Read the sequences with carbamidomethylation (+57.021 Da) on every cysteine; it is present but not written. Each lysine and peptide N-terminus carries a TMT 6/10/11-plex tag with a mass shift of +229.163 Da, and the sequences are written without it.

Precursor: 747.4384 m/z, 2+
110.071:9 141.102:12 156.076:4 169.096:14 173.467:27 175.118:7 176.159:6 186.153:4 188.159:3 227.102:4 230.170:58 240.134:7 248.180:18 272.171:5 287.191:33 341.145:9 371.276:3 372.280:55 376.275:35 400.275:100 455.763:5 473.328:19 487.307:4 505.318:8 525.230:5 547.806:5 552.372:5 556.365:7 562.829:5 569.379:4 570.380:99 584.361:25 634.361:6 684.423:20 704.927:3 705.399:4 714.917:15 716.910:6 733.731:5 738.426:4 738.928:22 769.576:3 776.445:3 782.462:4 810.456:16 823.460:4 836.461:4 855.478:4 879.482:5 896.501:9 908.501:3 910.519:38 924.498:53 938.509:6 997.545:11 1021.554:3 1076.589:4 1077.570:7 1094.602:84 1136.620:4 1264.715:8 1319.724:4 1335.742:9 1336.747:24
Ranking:
- GIPSPENPPK (99%)
PTMs: only the fixed ones
Precursor error: -2.2 ppm
Intensity explained: 73%
Bonds covered: 8 of 9
From protein: phosphoserine phosphatase (CTHT_0012220, G0S137)
Position in protein: 66-75
Species: Chaetomium thermophilum
Precursor neutral mass: 1492.862 Da
Assigned peaks: 376.275 -> y1 | 473.328 -> y2 | 570.380 -> y3 | 684.423 -> y4 | 910.519 -> y6 | 455.763 -> y6²⁺ | 997.545 -> y7 | 1094.602 -> y8 | 547.806 -> y8²⁺ | 287.191 -> b1 | 400.275 -> b2 | 584.361 -> b4 | 810.456 -> b6 | 924.498 -> b7 | 1021.554 -> b8 | 552.372 -> y3-H2O | 1076.589 -> y8-H2O | 1077.570 -> y8-NH3 | 372.280 -> a2 | 556.365 -> a4 | 782.462 -> a6 | 896.501 -> a7 | 738.928 -> parent-NH3²⁺ | 227.102 -> int. PE | 341.145 -> int. PEN | 525.230 -> int. PSPEN | 230.170 -> intact tag

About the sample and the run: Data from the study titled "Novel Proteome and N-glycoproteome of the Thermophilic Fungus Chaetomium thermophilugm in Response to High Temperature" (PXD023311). The sample under study is from Thermochaetoides thermophila. Recorded for this sample: strain: CGMCC 3.17990; material: mycelium; medium: CCM medium; time: 3 days growth; temperature: 30, 50 and 55 °C mixed in one TMT set; fraction: 3. Protease used: trypsin. MS/MS on Q Exactive Plus, fragmentation by HCD.